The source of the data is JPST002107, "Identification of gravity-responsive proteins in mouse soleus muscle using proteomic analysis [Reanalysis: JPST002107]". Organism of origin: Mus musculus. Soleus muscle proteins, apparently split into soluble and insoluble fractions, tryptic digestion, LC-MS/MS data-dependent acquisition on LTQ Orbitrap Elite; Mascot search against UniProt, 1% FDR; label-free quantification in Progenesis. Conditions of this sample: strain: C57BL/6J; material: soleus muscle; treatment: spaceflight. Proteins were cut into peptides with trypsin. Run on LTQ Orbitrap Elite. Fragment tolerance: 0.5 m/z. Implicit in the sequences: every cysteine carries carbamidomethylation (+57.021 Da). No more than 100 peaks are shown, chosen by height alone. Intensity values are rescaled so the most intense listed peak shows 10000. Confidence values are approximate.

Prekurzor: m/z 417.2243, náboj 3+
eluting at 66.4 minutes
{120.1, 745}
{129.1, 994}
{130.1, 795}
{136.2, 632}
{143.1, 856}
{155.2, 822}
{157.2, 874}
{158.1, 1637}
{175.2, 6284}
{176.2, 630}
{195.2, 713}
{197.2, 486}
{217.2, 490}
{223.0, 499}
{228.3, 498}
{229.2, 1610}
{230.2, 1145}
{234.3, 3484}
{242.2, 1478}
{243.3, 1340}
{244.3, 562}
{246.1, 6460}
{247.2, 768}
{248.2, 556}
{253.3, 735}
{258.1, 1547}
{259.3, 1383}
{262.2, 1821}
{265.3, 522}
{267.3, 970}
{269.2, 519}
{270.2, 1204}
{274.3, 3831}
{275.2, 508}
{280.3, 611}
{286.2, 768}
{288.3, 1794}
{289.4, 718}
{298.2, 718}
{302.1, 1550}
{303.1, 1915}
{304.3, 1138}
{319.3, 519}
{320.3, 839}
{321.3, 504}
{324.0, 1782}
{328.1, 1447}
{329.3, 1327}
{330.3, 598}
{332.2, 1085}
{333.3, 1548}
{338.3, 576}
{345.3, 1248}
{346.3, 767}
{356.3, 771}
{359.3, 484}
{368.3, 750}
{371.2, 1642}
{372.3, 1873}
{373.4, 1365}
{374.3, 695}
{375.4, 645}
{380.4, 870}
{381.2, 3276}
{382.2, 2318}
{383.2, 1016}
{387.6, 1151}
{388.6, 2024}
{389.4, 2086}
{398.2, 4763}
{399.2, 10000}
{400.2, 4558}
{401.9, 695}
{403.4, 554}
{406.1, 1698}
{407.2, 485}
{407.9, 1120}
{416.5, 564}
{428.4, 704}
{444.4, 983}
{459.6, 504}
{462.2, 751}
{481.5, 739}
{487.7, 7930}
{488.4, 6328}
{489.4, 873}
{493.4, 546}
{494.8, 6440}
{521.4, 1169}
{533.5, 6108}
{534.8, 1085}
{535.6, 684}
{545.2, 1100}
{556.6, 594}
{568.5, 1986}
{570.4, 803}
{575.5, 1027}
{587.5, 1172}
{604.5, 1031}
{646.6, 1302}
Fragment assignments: 274.3 [y2]; 575.5 [y5]; 646.6 [y6]; 324.0 [y6 2+]; 604.5 [b5]; 303.1 [b5 2+]; 157.2 [y1-H2O]; 262.2 [a2]; 175.2 [y1 or b1]; 288.3 [y5 2+ or y8 3+]
Top candidate: [Carbamyl]-MDVKSALSTVR
Posterior probability: 60%
Lower-ranked matches: MDVK[Carbamyl]SALSTVR [20%]; other [20%]